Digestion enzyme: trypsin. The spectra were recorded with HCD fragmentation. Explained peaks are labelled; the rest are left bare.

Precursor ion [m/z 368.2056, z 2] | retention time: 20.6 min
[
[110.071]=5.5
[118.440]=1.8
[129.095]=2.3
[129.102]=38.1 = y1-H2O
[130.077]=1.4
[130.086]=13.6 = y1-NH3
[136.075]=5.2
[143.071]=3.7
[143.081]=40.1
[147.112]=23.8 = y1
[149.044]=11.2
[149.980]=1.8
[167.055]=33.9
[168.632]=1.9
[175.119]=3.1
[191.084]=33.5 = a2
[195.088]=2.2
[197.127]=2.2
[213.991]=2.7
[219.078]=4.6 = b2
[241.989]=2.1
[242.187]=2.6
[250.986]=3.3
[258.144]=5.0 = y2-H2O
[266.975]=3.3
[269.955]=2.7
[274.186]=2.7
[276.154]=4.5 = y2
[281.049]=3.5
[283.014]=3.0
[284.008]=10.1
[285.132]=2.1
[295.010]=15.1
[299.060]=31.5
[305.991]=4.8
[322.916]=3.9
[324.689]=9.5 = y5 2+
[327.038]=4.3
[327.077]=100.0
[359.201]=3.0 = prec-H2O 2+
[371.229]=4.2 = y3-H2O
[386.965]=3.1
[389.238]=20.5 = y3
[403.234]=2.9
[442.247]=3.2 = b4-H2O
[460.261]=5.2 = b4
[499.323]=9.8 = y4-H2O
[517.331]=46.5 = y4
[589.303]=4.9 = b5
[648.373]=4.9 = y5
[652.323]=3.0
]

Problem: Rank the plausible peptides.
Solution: SMKLEK (0.99)

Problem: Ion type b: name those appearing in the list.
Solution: b2, b4 and b5.

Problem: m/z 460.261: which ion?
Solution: At m/z 460.261 the ion is b4, which denotes the first 4 residues (SMKL), charge 1+.

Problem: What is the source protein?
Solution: Thioredoxin domain-containing protein 3 (NME8, Q8N427), residues 312 to 317 (other genes whose proteins hold it: 1).

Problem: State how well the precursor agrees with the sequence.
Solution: The calculated m/z equals 368.2071; accordingly, the error equals -4.1 ppm.